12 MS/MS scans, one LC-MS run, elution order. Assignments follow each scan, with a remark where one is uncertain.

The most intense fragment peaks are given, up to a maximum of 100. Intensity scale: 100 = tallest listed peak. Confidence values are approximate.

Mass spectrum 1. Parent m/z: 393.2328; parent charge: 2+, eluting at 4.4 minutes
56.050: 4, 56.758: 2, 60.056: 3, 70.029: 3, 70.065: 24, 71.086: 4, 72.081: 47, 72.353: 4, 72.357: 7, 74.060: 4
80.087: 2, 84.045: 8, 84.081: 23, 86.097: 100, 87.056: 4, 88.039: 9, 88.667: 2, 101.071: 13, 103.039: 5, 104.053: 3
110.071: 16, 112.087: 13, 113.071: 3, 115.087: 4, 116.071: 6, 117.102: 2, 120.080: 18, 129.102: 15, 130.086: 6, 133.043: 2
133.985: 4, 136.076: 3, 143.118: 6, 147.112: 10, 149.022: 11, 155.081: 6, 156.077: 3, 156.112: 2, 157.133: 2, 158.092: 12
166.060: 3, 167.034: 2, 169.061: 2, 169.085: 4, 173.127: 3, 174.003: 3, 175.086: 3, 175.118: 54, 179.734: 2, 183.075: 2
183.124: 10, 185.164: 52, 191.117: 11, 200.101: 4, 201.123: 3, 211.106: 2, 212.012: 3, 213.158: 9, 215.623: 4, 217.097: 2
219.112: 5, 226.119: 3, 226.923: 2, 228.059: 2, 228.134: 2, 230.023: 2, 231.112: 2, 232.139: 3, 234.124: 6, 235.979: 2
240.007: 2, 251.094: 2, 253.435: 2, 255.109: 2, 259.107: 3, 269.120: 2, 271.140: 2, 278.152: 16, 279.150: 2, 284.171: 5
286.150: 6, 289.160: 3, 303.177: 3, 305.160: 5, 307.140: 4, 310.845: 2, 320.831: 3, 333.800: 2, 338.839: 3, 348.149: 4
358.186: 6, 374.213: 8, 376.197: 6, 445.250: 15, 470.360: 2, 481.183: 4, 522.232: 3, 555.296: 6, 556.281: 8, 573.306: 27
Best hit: LVQAAQR
Probability: 0.80
Marked peaks: 86.097 [immonium L/I]; 175.118 [y1+]; 185.164 [a2+]; 72.081 [immonium V]; 573.306 [y5+]; 445.250 [y4+]; 101.071 [immonium Q]; 112.087 [immonium R-NH3]; 158.092 [y1-NH3+]; 213.158 [b2+]; 374.213 [y3+]; 84.045 [immonium Q-NH3]; 556.281 [y5-NH3+]; 286.150 [y2-NH3+]; 200.101 [int QA]; 303.177 [y2+]; 271.140 [int QAA]; 228.134 [int VQ]

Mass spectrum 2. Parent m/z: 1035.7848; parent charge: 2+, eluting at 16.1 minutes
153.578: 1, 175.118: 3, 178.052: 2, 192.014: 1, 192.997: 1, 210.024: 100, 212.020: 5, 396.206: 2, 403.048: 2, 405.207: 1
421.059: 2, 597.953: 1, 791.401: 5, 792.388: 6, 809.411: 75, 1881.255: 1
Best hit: none found

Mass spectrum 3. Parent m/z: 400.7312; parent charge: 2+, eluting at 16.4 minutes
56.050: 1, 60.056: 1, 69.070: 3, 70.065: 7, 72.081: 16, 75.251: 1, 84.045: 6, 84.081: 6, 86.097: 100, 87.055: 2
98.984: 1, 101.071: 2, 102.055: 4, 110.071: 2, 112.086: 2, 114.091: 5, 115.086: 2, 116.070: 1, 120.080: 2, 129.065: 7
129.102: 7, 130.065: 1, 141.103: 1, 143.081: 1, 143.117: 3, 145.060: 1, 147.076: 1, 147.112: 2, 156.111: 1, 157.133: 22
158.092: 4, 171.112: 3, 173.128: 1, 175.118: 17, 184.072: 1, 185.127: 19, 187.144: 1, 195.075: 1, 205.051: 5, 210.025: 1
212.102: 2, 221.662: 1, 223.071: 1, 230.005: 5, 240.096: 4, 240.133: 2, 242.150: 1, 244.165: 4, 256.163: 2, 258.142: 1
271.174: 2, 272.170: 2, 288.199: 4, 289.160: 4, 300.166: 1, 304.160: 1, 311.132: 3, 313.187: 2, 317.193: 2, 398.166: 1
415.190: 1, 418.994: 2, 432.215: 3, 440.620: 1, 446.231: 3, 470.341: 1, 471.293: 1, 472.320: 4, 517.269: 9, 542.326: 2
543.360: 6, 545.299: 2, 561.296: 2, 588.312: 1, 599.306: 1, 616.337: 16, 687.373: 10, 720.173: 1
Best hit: IAALQER
Probability: 0.90
Precursor mass error: -9.2 ppm; From protein: ATP-binding protein (NITMOv2_0506, A0A0K2G8N2)
Marked peaks: 86.097 [immonium L/I]; 157.133 [a2+]; 185.127 [b2+]; 175.118 [y1+]; 616.337 [y5+]; 687.373 [y6+]; 84.045 [immonium E-H2O]; 158.092 [y1-NH3+]; 102.055 [immonium E]; 432.215 [y3+]; 112.086 [immonium R-NH3]; 115.086 [int AA-CO]; 545.299 [y4+]; 101.071 [immonium Q]; 256.163 [b3+]; 313.187 [int ALQ]; 143.081 [int AA]; 415.190 [y3-NH3+]; 304.160 [y2+]; 242.150 [int LQ]; 599.306 [y5-NH3+]

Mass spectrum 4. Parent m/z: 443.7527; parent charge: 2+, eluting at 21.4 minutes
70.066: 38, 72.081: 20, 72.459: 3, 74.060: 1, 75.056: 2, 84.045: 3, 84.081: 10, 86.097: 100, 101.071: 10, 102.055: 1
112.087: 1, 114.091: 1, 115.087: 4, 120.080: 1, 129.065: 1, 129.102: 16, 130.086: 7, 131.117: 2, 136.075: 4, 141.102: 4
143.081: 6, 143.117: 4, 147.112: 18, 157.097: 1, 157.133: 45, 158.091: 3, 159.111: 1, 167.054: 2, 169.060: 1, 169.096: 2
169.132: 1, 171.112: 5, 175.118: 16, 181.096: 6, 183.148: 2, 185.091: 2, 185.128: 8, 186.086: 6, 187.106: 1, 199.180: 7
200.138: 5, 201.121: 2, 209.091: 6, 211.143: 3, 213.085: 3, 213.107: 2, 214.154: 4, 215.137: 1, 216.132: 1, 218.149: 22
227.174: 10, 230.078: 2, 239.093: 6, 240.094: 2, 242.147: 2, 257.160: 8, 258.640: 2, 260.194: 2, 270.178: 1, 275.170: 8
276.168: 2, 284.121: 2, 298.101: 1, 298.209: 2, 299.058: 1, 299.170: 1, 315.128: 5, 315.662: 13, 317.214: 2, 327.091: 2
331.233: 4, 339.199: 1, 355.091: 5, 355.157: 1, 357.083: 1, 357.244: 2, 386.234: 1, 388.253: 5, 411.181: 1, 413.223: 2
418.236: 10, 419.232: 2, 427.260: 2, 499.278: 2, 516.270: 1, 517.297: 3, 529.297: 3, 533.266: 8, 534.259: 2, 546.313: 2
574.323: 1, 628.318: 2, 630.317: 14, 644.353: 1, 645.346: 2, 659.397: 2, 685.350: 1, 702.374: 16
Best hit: ALGQELGAK
Probability: 0.95
Precursor mass error: -1.3 ppm; From protein: phenylalanine--tRNA ligase (pheT, A0A0K2G731)
Marked peaks: 86.097 [immonium L/I]; 157.133 [a2+]; 218.149 [y2+]; 147.112 [y1+]; 129.102 [y1-H2O+]; 702.374 [y7+]; 84.081 [immonium K-NH3]; 101.071 [immonium Q]; 185.128 [b2+]; 275.170 [y3+]; 257.160 [y3-H2O+]; 130.086 [y1-NH3+]; 186.086 [int GQ]; 171.112 [int LG]; 388.253 [y4+]; 315.128 [int GQE]; 200.138 [y2-H2O+]; 143.117 [int LG-CO]; 214.154 [a3+]; 517.297 [y5+]; 84.045 [immonium E-H2O]; 158.091 [int GQ-CO]; 242.147 [b3+]; 645.346 [y6+]; 201.121 [y2-NH3+]; 102.055 [immonium E]; 129.065 [int GA]; 299.170 [int LGQ]; 685.350 [y7-NH3+]

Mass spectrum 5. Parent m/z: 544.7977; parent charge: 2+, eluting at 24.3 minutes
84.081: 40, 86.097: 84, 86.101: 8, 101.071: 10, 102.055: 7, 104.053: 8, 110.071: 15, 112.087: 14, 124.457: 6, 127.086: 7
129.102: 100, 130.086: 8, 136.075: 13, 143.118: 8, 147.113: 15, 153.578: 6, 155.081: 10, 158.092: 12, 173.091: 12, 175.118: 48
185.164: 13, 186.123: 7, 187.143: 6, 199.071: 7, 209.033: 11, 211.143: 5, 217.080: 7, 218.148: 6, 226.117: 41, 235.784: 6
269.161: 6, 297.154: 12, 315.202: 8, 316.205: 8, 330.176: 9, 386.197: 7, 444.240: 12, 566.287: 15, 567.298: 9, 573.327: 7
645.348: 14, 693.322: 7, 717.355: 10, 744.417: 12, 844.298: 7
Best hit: TDKVLEIDR
Probability: 0.75
Marked peaks: 86.097 [immonium L/I]; 175.118 [y1+]; 84.081 [immonium K-NH3]; 645.348 [y5+]; 112.087 [immonium R-NH3]; 744.417 [y6+]; 158.092 [y1-NH3+]; 444.240 [b4+]; 217.080 [b2+]; 102.055 [immonium E]; 199.071 [b2-H2O+]; 386.197 [y3-NH3+]

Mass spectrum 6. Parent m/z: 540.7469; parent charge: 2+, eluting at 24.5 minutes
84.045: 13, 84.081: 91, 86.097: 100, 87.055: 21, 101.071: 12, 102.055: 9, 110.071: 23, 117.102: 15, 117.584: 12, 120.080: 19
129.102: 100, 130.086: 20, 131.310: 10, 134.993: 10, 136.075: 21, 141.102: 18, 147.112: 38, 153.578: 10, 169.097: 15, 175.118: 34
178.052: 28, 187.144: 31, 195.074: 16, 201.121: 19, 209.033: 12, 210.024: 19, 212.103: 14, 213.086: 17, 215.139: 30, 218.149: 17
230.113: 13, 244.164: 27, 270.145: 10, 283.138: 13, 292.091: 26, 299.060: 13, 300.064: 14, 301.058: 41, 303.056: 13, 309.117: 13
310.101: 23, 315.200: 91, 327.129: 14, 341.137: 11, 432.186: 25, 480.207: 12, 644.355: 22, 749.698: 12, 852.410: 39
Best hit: unidentified

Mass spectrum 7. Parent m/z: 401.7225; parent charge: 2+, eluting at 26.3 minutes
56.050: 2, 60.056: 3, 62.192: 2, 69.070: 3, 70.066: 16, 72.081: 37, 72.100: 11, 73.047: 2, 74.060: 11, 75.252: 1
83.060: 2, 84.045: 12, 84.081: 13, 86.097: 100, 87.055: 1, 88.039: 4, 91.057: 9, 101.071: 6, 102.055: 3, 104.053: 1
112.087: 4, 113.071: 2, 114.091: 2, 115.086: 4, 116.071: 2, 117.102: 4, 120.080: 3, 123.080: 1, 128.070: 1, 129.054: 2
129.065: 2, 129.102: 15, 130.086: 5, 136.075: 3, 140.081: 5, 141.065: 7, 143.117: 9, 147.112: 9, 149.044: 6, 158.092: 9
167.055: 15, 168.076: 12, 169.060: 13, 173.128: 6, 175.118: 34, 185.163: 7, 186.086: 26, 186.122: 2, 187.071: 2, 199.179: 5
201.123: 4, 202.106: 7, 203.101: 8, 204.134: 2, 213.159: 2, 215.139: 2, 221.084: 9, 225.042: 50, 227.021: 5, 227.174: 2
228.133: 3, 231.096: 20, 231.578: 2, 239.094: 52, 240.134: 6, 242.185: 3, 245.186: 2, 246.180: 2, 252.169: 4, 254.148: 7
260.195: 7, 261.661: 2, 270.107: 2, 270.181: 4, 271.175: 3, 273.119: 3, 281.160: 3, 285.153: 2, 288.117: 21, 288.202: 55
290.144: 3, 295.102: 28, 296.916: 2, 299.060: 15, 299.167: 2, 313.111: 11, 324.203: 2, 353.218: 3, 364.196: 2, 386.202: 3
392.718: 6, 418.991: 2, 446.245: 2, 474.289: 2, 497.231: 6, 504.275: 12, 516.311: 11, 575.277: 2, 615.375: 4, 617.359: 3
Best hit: none found

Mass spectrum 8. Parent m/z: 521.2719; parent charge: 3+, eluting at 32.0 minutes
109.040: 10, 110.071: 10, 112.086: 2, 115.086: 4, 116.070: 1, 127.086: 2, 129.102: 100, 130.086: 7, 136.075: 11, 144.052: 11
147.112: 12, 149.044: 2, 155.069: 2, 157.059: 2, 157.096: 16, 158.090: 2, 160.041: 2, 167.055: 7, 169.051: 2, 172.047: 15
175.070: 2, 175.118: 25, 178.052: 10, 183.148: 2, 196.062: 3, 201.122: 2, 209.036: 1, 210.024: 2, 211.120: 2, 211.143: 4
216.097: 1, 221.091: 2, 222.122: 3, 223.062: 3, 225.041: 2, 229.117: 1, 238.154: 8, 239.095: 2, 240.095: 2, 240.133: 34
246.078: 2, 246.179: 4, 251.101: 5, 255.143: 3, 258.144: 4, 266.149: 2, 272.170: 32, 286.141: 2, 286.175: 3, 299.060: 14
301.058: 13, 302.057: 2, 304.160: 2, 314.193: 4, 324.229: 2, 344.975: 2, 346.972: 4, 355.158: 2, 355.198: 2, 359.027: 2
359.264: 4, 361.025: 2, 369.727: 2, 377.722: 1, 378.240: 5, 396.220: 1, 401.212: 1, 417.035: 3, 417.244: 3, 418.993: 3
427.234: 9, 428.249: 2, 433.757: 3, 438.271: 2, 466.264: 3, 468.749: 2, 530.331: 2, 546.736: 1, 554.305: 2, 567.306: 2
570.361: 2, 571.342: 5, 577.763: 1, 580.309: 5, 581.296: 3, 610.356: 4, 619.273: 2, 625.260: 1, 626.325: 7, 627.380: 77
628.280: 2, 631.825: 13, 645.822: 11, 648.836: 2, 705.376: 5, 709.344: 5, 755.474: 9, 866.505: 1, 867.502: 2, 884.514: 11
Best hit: unassigned

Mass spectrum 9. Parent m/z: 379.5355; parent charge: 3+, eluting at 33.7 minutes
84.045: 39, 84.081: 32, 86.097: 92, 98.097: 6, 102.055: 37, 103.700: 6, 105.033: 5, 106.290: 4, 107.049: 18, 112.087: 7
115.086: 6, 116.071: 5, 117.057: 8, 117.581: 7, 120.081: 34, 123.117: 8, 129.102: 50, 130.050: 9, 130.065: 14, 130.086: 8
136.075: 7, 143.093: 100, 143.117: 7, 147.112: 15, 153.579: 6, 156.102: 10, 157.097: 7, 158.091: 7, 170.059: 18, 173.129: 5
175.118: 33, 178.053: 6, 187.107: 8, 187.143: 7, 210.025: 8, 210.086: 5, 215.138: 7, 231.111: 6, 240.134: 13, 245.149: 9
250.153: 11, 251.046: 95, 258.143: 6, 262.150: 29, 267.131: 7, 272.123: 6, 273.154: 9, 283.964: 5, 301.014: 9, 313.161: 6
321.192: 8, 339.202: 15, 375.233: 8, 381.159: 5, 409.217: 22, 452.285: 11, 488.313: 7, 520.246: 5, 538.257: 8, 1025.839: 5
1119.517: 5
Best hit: EKVLEEFSR
Probability: 0.90
Precursor mass error: -2.3 ppm; From protein: Sigma54 dependent transcriptional regulator (NITMOv2_4539, A0A0K2GIZ2)
Marked peaks: 86.097 [immonium L/I]; 84.045 [immonium E-H2O]; 102.055 [a1+]; 120.081 [immonium F]; 175.118 [y1+]; 84.081 [immonium K-NH3]; 262.150 [y2+]; 409.217 [y3+]; 339.202 [b3-H2O+]; 240.134 [b2-H2O+]; 452.285 [b4-H2O+]; 538.257 [y4+]; 158.091 [y1-NH3+]; 112.087 [immonium R-NH3]; 258.143 [b2+]; 520.246 [y4-H2O+]

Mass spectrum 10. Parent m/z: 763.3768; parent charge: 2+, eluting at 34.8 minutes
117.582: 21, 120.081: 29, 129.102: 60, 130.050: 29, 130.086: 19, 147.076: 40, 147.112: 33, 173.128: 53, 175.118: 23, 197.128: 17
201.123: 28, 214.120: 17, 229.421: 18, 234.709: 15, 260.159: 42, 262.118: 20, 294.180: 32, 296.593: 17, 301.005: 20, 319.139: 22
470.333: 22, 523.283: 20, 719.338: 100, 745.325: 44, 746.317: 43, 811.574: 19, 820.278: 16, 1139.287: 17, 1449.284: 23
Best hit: unassigned

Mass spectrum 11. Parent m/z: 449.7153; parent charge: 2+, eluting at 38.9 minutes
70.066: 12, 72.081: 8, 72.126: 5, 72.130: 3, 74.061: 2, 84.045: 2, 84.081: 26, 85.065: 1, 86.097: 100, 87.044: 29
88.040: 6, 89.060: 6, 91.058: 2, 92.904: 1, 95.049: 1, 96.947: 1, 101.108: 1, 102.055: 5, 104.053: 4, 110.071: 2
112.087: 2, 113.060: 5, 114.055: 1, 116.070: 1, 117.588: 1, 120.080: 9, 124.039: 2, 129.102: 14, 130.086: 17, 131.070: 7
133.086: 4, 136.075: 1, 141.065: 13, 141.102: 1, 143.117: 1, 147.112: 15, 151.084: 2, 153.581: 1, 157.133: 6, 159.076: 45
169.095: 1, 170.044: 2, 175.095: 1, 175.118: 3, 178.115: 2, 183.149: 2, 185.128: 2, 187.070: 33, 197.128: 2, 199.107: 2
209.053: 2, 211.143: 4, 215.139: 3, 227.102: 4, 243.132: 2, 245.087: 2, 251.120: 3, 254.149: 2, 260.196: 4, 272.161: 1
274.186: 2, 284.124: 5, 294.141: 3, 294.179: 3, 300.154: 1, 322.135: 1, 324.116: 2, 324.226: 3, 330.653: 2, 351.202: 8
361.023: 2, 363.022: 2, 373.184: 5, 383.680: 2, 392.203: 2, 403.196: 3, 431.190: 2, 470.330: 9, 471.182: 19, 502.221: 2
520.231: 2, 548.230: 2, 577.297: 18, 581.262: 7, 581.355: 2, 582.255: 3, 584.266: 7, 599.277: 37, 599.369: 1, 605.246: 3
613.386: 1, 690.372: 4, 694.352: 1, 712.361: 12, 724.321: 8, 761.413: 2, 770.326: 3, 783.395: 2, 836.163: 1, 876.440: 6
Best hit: no confident match

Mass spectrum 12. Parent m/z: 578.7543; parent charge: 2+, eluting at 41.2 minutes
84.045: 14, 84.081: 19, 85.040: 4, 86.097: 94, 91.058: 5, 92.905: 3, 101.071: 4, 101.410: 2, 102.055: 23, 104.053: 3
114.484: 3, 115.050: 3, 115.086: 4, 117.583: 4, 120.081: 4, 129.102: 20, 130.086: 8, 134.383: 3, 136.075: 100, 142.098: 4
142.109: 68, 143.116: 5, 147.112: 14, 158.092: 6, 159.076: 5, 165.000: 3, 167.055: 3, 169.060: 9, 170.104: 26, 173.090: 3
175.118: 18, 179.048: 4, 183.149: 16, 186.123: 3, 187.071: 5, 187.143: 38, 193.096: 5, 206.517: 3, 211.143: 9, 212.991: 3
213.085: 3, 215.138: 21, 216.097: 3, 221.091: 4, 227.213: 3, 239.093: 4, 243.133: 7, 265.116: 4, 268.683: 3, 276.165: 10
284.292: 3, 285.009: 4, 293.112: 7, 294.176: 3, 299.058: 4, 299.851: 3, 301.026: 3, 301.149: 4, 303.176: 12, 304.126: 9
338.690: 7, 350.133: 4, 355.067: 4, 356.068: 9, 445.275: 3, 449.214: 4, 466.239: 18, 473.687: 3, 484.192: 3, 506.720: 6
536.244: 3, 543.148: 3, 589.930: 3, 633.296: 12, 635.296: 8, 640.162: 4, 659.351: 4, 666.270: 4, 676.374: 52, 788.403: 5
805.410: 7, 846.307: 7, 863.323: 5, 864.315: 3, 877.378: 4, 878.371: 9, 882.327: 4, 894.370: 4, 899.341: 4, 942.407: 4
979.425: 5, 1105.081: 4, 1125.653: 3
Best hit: none found

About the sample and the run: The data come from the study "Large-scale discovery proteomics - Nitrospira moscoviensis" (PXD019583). This one is from Nitrospira moscoviensis. Proteins were subjected to digestion with trypsin. Recorded on Q Exactive.